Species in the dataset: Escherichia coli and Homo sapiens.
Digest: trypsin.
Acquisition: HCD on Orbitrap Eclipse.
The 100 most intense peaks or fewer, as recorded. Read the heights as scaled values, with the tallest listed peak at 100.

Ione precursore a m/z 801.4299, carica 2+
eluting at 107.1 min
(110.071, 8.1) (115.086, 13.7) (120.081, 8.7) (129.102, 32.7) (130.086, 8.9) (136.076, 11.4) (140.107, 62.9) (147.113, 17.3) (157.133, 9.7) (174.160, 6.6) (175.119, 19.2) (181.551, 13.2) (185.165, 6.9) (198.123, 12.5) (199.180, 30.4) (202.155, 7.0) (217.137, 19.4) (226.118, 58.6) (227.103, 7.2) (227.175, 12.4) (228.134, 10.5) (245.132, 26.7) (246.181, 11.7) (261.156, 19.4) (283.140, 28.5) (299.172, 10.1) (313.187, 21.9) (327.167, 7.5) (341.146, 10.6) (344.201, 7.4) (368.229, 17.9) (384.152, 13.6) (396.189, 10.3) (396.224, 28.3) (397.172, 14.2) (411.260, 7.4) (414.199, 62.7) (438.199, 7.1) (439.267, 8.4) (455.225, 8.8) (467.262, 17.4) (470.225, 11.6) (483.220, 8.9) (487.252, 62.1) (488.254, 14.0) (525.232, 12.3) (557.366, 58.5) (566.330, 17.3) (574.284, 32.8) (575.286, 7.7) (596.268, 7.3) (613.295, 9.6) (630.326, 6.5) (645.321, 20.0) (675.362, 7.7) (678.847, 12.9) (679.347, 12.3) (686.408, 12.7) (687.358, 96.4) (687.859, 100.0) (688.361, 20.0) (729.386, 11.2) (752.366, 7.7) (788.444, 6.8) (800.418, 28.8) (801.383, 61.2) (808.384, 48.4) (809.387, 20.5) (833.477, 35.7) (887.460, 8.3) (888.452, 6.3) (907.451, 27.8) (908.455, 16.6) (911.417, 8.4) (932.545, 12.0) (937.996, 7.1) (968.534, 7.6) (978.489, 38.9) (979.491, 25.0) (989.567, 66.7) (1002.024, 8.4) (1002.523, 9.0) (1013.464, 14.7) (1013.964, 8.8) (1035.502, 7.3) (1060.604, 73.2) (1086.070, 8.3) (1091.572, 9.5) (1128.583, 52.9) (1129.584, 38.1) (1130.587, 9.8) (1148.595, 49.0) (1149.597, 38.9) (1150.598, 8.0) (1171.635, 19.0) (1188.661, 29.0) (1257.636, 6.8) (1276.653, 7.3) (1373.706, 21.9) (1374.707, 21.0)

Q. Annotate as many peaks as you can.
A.
147.113  y1
246.181  y2
557.366  y5
686.408  y6
833.477  y7
932.545  y8
989.567  y9
1060.604  y10
1188.661  y11
414.199  b3
613.295  b5
678.847  b12 2+
129.102  y1-H2O
130.086  y1-NH3
1171.635  y11-NH3
396.189  b3-H2O
397.172  b3-NH3
525.232  b4-NH3
596.268  b5-NH3
228.134  AGV internal
411.260  PTIV internal
120.081  Imm-F
679.347  b12 2+ 13C

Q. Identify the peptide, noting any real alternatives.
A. {"DNK[Propionyl]QAGVFEPTIVK": "very likely, 90%"}

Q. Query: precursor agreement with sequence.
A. The error is -0.5 ppm relative to the theoretical m/z of 801.4303.

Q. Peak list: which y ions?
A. y1, y2, y5, y6, y7, y8, y9, y10 and y11.

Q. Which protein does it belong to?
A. T-complex protein 1 subunit alpha (TCP1, P17987, Homo sapiens), residues 497 to 510.